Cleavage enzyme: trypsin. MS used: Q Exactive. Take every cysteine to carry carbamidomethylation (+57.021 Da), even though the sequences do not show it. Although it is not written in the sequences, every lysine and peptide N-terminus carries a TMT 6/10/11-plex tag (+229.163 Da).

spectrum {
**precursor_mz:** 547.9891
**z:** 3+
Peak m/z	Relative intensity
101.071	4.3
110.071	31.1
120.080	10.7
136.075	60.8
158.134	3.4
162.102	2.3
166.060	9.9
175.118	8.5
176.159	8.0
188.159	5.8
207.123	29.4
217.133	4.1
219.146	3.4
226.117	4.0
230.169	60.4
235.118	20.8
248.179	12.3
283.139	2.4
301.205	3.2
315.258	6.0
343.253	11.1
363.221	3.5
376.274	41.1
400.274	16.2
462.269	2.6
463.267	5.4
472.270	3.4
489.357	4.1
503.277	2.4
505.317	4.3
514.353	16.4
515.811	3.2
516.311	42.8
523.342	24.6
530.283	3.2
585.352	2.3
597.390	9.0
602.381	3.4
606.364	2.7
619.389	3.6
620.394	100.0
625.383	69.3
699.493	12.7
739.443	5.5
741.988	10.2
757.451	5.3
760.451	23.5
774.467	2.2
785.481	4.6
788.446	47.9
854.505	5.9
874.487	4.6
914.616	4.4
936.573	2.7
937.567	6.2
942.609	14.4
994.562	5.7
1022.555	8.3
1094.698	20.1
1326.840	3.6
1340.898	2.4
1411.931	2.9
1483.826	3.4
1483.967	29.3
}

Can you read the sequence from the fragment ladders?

The precursor sits at m/z 547.9891 with charge 3+, so the neutral mass is 1640.945 Da.

y series read C-terminus first; origin at water plus a proton (19.018):
y1 376.274: +357.256 = K(+229.16)
y2 523.342: +147.068 = F
y3 620.394: +97.052 = P
y4 757.451: +137.057 = H
y5 854.505: +97.054 = P
Delta (MH+ - last y): 787.45 = residues not identified by this step

Start at 1.007 (a proton) and follow the b series from the N-terminus:
b1 343.253: +342.246 = L/I with the terminal +229.16
b2 400.274: +57.021 = G
b4 625.383: +225.109 = possibly P + Q (order not shown)
b5 788.446: +163.063 = Y
b7 1022.555: +234.109 = possibly A + Y, or F + S, or H + P (order not shown)
Last b ion to MH+ minus water: 601.39 = residues not identified by this step

So far the sequence reads LG[225.109]YPHPFK, with masses in place of the unread parts. L stands for leucine or isoleucine, which have the same mass.

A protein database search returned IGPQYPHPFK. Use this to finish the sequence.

- PQ: calculated 225.111, observed 225.109
Calculated mass 1640.944 Da; observed 1640.945 Da.

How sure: confident
Ion assignments:
376.274	y1 +K
523.342	y2 +F
620.394	y3 +P
757.451	y4 +H
854.505	y5 +P
343.253	b1 +I
400.274	b2 +G
625.383	b4 +PQ
788.446	b5 +Y
1022.555	b7 +PH
602.381	y3-H2O
739.443	y4-H2O
315.258	a1
597.390	a4
760.451	a5
994.562	a7
207.123	PH-CO internal
226.117	PQ internal
235.118	PH internal
283.139	GPQ internal
101.071	imm(Q)
110.071	imm(H)
120.080	imm(F)
136.075	imm(Y)
230.169	tag ion